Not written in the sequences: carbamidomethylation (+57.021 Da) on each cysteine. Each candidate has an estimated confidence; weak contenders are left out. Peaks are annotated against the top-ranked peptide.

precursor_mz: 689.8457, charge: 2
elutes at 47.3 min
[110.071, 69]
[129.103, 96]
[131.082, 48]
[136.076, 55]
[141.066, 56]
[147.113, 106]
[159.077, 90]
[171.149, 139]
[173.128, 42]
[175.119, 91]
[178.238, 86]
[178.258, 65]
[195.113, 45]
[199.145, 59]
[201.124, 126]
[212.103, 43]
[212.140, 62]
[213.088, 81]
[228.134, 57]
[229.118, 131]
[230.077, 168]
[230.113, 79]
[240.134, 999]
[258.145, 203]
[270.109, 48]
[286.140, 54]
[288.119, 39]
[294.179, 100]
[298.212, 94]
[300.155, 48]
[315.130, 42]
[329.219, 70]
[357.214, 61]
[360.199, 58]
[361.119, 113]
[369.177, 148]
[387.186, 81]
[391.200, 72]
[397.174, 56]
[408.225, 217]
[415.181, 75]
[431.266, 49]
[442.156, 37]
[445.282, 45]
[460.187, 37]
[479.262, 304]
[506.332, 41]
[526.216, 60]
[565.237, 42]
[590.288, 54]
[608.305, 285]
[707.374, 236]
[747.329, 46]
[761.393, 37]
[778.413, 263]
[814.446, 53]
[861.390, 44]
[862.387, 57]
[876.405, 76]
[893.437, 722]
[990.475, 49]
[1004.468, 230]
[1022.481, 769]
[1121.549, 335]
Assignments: 147.113 y1 +K, 294.179 y2 +F, 408.225 y3 +N, 479.262 y4 +A, 608.305 y5 +E, 707.374 y6 +V, 778.413 y7 +A, 893.437 y8 +D, 1022.481 y9 +E, 1121.549 y10 +V, 159.077 b2 +GT, 258.145 b3 +V, 357.214 b4 +V, 129.103 y1-H2O, 391.200 y3-NH3, 876.405 y8-NH3, 1004.468 y9-H2O, 141.066 b2-H2O, 240.134 b3-H2O, 131.082 a2, 329.219 a4, 171.149 internal-VV-CO, 173.128 internal-TV-CO, 199.145 internal-VV, 201.124 internal-TV, 229.118 internal-VE, 286.140 internal-DAV, 300.155 internal-AVE, 315.130 internal-EAN, 415.181 internal-VEDA
Sequence: GTVVEDAVEANFK (prob. 0.99)
Modifications: none | Mass error: -0.6 ppm | Explained intensity: 73% | Bonds covered: 11 of 12

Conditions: The sample originates from Moorella thermoacetica ATCC 39073. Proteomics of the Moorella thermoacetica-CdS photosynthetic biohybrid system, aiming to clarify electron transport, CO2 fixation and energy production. Conditions of this sample: strain: ATCC 39073. The proteins had been digested by trypsin. Acquired on Orbitrap Fusion Lumos with HCD.